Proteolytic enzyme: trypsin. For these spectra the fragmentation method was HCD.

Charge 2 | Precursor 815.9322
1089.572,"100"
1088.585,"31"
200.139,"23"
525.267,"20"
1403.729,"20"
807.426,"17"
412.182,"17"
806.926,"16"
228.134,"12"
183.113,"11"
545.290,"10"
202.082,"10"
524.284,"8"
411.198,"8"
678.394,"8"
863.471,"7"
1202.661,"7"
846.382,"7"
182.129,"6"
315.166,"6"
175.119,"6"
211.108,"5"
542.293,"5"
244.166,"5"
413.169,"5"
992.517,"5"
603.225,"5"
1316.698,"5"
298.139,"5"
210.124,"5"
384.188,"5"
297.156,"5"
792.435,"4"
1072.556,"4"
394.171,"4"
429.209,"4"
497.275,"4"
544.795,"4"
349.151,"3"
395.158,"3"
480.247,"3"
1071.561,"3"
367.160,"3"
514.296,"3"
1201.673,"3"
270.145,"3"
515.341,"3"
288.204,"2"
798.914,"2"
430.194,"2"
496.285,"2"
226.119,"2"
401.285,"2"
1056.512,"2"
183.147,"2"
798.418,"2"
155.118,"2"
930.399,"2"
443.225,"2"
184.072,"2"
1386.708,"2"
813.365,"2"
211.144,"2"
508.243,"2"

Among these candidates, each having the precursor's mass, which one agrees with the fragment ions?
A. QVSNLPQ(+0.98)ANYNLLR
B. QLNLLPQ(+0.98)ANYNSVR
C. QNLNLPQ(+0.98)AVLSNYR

A.

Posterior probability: 0.99
What each peak is:
175.119	y1
183.147	LP-CO internal
184.072	SN-H2O internal
200.139	a2
202.082	SN internal
210.124	b2-H2O
211.108	b2-NH3
211.144	LP internal
228.134	b2
288.204	y2
297.156	b3-H2O
298.139	b3-NH3
315.166	b3
349.151	ANY internal
401.285	y3
411.198	b4-H2O
412.182	b4-NH3
429.209	b4
514.296	a5
524.284	b5-H2O
525.267	b5-NH3
542.293	b5
545.290	y9++
678.394	y5
792.435	y6
806.926	parent-H2O++
807.426	parent-NH3++
863.471	y7
992.517	y8
1089.572	y9
1202.661	y10
1316.698	y11
1386.708	y12-NH3
1403.729	y12